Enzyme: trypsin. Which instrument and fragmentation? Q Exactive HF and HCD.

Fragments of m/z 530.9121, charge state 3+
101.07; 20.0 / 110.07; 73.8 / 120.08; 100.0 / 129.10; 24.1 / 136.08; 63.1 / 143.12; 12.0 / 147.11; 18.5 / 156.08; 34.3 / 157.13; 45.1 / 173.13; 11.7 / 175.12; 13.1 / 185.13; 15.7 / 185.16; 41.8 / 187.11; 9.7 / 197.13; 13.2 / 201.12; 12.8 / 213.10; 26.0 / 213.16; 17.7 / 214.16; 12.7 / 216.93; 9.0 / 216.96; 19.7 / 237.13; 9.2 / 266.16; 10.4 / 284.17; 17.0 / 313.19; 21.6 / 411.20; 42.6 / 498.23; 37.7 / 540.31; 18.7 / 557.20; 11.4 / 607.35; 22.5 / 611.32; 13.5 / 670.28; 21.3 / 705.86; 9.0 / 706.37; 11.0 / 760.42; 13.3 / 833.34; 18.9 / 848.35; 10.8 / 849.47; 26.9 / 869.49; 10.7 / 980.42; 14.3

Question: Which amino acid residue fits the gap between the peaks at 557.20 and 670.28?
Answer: The two peaks differ by 113.08; this matches leucine or isoleucine (L/I), residue mass 113.08.

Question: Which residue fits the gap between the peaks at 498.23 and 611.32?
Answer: Gap 113.09: leucine or isoleucine (L/I), residue mass 113.08.

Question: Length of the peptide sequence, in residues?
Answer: It has 13 residues.

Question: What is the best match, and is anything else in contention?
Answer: VHC(+57.02)C(+57.02)LYFISPTGH
Certainty: 99%

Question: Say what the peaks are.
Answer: [(110.07, "immonium H"), (120.08, "immonium F"), (136.08, "immonium Y"), (156.08, "y1"), (173.13, "internal IS-CO"), (201.12, "internal IS"), (213.10, "y2"), (411.20, "y4"), (498.23, "y5"), (557.20, "b4"), (611.32, "y6"), (670.28, "b5"), (833.34, "b6"), (980.42, "b7")]

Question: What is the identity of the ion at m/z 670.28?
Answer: You are looking at b5 at m/z 670.28, which corresponds to the first 5 residues (VHCCL), charge 1+.

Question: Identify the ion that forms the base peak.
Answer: The signal at m/z 120.08 corresponds to immonium F, namely the immonium ion of phenylalanine.

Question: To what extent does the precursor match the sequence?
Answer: m/z calculated: 530.9112. Resulting error: +1.6 ppm.

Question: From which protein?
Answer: Neuronal-specific septin-3 (SEPTIN3, Q9UH03), residues 171 to 183.